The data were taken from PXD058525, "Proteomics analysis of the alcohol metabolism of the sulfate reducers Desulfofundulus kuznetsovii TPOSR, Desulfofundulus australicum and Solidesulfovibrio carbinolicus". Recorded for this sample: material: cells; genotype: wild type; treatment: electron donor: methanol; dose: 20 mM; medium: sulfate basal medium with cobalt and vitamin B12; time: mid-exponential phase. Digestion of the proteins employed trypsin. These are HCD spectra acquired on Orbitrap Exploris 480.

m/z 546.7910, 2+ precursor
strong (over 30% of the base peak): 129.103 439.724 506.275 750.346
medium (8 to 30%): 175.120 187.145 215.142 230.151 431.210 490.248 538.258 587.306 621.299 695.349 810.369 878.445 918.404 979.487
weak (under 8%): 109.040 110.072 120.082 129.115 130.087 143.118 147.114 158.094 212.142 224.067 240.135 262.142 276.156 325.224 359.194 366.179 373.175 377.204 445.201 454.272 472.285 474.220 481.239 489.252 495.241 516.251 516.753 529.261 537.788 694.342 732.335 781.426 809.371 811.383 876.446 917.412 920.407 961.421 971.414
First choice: LTKEDPSFR
How sure: near certain, 99%
PTMs: none | Mass error: +5.8 ppm | Share of listed intensity explained: 67% | Bond coverage: 6 of 8 | From protein: Elongation factor G (fusA, A0A4P6HNU5) | Neutral mass: 1091.567 Da | Order taken from the database: P6-F8
Peak assignments:
* 120.082 = imm F
* 129.115 = imm R
* 158.094 = y1-NH3
* 175.120 = y1
* 187.145 = a2
* 212.142 = internal TK-H2O
* 215.142 = b2
* 230.151 = internal TK
* 325.224 = b3-H2O
* 359.194 = internal TKE
* 373.175 = internal KED
* 431.210 = y7-NH3^2+
* 439.724 = y7^2+
* 454.272 = b4-H2O
* 474.220 = internal TKED
* 481.239 = y8-H2O^2+
* 489.252 = y4-NH3
* 490.248 = y8^2+
* 506.275 = y4
* 537.788 = parent-H2O^2+
* 587.306 = b5
* 621.299 = y5
* 732.335 = y6-H2O
* 750.346 = y6
* 878.445 = y7
* 979.487 = y8